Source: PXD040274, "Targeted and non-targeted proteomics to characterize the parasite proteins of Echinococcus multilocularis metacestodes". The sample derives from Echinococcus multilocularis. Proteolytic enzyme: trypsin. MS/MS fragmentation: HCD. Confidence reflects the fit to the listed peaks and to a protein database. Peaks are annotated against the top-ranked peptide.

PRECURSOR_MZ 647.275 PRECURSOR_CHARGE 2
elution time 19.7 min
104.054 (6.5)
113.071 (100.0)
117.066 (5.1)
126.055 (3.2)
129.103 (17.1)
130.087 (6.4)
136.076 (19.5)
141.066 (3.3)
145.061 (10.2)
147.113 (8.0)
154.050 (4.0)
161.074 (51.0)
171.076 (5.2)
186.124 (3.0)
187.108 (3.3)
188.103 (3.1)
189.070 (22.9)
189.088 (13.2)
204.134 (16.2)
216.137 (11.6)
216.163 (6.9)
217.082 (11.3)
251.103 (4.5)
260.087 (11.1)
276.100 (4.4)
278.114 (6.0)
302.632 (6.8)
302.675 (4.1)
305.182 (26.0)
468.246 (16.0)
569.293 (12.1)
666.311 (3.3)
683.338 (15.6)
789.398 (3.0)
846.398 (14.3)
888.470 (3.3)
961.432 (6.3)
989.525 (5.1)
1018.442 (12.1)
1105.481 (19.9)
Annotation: 147.113: y1 +K; 204.134: y2 +G; 305.182: y3 +T; 468.246: y4 +Y; 569.293: y5 +T; 683.338: y6 +N; 846.398: y7 +Y; 961.432: y8 +D; 1018.442: y9 +G; 1105.481: y10 +S; 189.070: b2 +GM; 276.100: b3 +S; 129.103: y1-18; 130.087: y1-17; 186.124: y2-18; 187.108: y2-17; 666.311: y6-17; 161.074: a2; 117.066: int SG-28; 145.061: int SG; 260.087: int SGD; 278.114: int YN; 104.054: M immonium; 136.076: Y immonium
Putative peptide: GMSGDYNTYTGK [0.99]
Modifications: none; Molecular formula: C54H80N14O21S; Calculated mass: 1292.5343 Da; Explained intensity: 63%; Bonds covered: 10 of 11; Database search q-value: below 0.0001; Source protein: Galectin carbohydrate recognition domain (EmuJ_000226500, A0A087W1R9); Observed mass: 1292.535 Da